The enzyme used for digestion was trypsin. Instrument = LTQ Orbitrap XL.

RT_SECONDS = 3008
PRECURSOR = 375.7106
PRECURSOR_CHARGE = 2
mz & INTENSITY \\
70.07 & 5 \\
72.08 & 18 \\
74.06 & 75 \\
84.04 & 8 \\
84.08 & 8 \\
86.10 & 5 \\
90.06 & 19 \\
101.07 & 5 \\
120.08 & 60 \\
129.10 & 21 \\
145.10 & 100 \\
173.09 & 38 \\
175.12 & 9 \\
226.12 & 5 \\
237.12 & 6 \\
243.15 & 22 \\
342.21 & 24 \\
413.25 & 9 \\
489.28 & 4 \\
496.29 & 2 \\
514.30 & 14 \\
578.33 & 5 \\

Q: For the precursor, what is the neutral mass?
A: Take the m/z, subtract 1.00728, multiply what remains by 2, and you get 749.407 Da.

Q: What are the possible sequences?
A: TANKVFA
Chance of being right: 85%

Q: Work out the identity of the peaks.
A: y1+ (90.06), y2+ (237.12), y5+ (578.33), b2+ (173.09), b5+ (514.30), b5-H2O+ (496.29), a1+ (74.06), a2+ (145.10), internal NK (243.15), internal NKV (342.21), internal ANKV (413.25), internal NKVF (489.28), immonium V (72.08), immonium K-NH3 (84.08), immonium F (120.08)

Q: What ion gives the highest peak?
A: Assignment for m/z 145.10: a2+, i.e. the first 2 residues (TA), charge 1+, minus CO.

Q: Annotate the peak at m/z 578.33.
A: It is y5+ at m/z 578.33: the last 5 residues (NKVFA), charge 1+.

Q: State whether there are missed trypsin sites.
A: 1: after K4.